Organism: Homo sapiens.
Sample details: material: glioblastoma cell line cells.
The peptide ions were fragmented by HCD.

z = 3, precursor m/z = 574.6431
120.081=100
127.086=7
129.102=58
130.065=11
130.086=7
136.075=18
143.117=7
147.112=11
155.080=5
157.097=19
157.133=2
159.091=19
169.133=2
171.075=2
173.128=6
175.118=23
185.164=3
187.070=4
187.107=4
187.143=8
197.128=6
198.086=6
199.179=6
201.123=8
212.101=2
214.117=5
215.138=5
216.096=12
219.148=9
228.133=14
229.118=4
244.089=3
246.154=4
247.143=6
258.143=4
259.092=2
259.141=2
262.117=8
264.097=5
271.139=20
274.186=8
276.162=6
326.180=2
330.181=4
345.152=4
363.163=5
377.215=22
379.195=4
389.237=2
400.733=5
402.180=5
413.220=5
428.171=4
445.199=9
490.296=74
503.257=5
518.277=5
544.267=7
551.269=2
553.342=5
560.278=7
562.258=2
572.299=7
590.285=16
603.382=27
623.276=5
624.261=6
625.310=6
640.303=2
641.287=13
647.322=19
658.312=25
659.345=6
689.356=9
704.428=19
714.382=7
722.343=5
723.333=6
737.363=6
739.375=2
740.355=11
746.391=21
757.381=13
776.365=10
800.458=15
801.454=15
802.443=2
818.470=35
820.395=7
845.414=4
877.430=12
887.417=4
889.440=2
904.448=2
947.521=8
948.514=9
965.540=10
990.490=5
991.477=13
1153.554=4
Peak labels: 120.081 -> imm(F), 175.118 -> y1, 187.143 -> int. TI-CO, 197.128 -> int. TI-H2O, 198.086 -> int. NT-H2O, 212.101 -> b2-NH3, 214.117 -> int. VN, 215.138 -> int. TI, 216.096 -> int. NT, 219.148 -> int. VF-CO, 247.143 -> int. VF, 259.141 -> y2-NH3, 262.117 -> int. FN, 276.162 -> y2, 330.181 -> b3, 345.152 -> int. FNT-H2O, 363.163 -> int. FNT, 377.215 -> y3, 379.195 -> b7^2+, 400.733 -> y7-H2O^2+, 428.171 -> b4-NH3, 445.199 -> b4, 490.296 -> y4, 544.267 -> b5, 551.269 -> b10-H2O^2+, 560.278 -> b10^2+, 603.382 -> y5, 640.303 -> b6-H2O, 641.287 -> b6-NH3, 658.312 -> b6, 704.428 -> y6, 739.375 -> b7-H2O, 740.355 -> b7-NH3, 757.381 -> b7, 800.458 -> y7-H2O, 801.454 -> y7-NH3, 818.470 -> y7, 887.417 -> b8-NH3, 904.448 -> b8, 947.521 -> y8-H2O, 948.514 -> y8-NH3, 965.540 -> y8
Rank 1: [Carbamyl]-KGTDVNVFNTILTTR
Probability: 99%
Chemical formula: C74H124N22O25
Intensity explained: 54%
Protein match: Annexin A1 (ANXA1, P04083)
Location: 214-228
Species: Homo sapiens
Neutral mass: 1720.907 Da
Order not shown by the fragments: K1-T3